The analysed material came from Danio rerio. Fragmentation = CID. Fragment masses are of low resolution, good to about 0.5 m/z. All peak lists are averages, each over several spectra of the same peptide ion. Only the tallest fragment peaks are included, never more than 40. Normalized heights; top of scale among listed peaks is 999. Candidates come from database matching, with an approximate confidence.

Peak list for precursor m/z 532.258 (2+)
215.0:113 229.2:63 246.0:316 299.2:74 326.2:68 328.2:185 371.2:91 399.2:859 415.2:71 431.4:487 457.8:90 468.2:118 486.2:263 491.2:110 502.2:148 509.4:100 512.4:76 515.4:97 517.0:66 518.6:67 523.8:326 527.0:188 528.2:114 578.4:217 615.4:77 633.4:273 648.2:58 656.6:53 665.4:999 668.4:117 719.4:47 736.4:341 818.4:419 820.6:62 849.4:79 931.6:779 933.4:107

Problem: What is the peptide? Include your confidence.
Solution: {"DVLASM(+15.99)GQLN": "very strong, 99%"}

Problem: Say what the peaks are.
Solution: y2 +LN 246.0 | y4 +GQ 431.4 | y5 +M(+15.99) 578.4 | y6 +S 665.4 | y7 +A 736.4 | y8 +L 849.4 | b2 +DV 215.0 | b3 +L 328.2 | b4 +A 399.2 | b5 +S 486.2 | b6 +M(+15.99) 633.4 | b8 +GQ 818.4 | b9 +L 931.6 | y2-NH3 229.2 | y6-NH3 648.2 | y7-NH3 719.4 | b5-H2O 468.2 | b6-H2O 615.4 | a4 371.2

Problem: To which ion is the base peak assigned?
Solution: The ion y6 gives the peak at m/z 665.4; it corresponds to the last 6 residues (SMGQLN), charge 1+.

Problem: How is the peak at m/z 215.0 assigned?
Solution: The signal at m/z 215.0 corresponds to b2, namely the first 2 residues (DV), charge 1+.

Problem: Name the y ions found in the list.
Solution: y2, y4, y5, y6, y7 and y8.